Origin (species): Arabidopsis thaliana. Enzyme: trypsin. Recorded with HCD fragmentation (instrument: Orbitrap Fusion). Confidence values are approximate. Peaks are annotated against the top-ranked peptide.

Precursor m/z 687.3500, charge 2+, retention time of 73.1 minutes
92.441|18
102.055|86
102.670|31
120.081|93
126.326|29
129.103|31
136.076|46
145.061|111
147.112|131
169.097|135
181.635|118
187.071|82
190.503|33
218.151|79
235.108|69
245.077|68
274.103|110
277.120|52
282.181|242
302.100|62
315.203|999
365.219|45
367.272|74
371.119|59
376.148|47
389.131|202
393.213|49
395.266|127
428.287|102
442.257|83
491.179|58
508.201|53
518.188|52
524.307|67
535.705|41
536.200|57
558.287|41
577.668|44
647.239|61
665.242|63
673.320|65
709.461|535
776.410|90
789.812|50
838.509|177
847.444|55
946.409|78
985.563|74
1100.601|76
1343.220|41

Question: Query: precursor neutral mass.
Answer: Result 1372.685 Da; calc: (m/z − 1.00728) × 2.

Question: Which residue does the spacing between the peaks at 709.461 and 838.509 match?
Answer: The spacing of 129.048 matches glutamate (E), whose residue mass is 129.043.

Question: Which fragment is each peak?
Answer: 102.055 is immonium E, 120.081 is immonium F, 129.103 is y1-18, 145.061 is b2, 147.112 is y1, 169.097 is int PA, 187.071 is int GE, 218.151 is y2, 245.077 is int ED, 274.103 is b3, 277.120 is int FE, 282.181 is int PAL, 302.100 is int GED, 315.203 is y3, 371.119 is b4-18, 389.131 is b4, 395.266 is int PALI, 428.287 is y4, 508.201 is a5, 518.188 is b5-18, 536.200 is b5, 665.242 is b6, 709.461 is y7, 838.509 is y8, 946.409 is b9, 1100.601 is y10

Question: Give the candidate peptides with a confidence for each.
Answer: SGEDFEPALIPAK (confidence 99%)

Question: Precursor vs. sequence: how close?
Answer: The calculated m/z equals 687.3510; accordingly, the error equals -1.5 ppm.

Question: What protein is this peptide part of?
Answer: Calnexin homolog 1 (CNX1, P29402), residues 209 to 221; number of other genes with the same peptide: 2.

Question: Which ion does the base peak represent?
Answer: The peak at m/z 315.203 comes from y3, that is, the last 3 residues (PAK), charge 1+.

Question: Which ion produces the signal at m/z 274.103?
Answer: What appears at m/z 274.103 is b3, namely the first 3 residues (SGE), charge 1+.